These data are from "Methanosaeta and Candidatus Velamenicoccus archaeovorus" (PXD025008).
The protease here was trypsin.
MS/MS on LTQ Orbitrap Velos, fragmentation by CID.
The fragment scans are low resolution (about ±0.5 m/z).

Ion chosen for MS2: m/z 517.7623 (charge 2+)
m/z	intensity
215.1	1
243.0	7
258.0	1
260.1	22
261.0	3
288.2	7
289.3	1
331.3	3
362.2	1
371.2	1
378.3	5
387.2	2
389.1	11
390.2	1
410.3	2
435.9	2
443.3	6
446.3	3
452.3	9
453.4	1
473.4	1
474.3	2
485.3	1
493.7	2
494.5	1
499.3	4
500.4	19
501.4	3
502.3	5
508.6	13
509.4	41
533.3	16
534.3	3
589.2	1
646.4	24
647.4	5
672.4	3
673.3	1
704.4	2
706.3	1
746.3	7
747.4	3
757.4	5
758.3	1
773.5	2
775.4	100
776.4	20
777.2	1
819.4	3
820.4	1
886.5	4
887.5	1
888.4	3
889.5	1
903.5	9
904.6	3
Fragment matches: y3+ +AIK 331.3, y4+ +D 446.3, y5+ +S 533.3, y6+ +I 646.4, y7+ +Q(deam) 775.4, y8+ +Q 903.5, y8++ 452.3, b2+ +MQ 260.1, b3+ +Q(deam) 389.1, b4+ +I 502.3, b8+ 888.4, y8-NH3+ 886.5, b2-NH3+ 243.0, precursor-H2O++ 508.6, b3+ isotope 390.2, y5+ isotope 534.3, y6+ isotope 647.4, y7+ isotope 776.4, y8-NH3+ isotope 887.5, b8+ isotope 889.5, y8+ isotope 904.6
Candidate peptides:
* MQQ(deam)ISDAIK (strong)
Modified residues: deamidation on Q3 | Calculated monoisotopic mass: 1033.5114 Da | Precursor error: -1.3 ppm | Bonds covered: 7 of 8 | Order not fixed by the main ion series: A7-I8